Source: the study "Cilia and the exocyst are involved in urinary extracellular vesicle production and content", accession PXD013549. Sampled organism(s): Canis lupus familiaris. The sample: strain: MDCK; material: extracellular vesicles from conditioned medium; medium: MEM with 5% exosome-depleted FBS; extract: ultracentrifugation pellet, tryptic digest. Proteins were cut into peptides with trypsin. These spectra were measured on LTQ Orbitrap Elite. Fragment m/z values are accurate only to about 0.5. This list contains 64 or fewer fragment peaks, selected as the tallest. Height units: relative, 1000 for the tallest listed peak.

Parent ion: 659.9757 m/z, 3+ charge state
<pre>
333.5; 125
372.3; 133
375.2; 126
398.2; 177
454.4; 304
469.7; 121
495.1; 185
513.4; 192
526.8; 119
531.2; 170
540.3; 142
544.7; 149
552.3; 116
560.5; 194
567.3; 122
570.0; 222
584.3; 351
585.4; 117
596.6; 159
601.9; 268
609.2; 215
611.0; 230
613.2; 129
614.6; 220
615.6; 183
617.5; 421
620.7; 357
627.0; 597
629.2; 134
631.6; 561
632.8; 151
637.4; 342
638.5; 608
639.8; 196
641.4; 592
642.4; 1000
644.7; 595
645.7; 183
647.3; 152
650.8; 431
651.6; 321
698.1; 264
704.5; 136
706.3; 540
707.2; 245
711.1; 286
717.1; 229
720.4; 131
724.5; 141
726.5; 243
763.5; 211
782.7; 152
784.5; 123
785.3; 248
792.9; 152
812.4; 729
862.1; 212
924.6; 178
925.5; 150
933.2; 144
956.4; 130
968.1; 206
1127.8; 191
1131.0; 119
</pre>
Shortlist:
#1 [+57.0215]-APEPDHPGEQHAAAPGSPR - 85%
Mods: carbamidomethylation on the N-terminus; Precursor error: -1.8 ppm; Matched intensity: 21%; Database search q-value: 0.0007; Precursor neutral mass: 1976.905 Da; Order taken from the database: P2-E3, P4-D5, H6-H11, P15-R19
Peak identities:
513.4	y5
584.3	y6 +A
726.5	y8 +AA
706.3	y14^2+
812.4	y16^2+ +PD
617.5	y18^3+ +PE
567.3	b5
627.0	b11^2+
398.2	y4-18
585.4	y6 isotope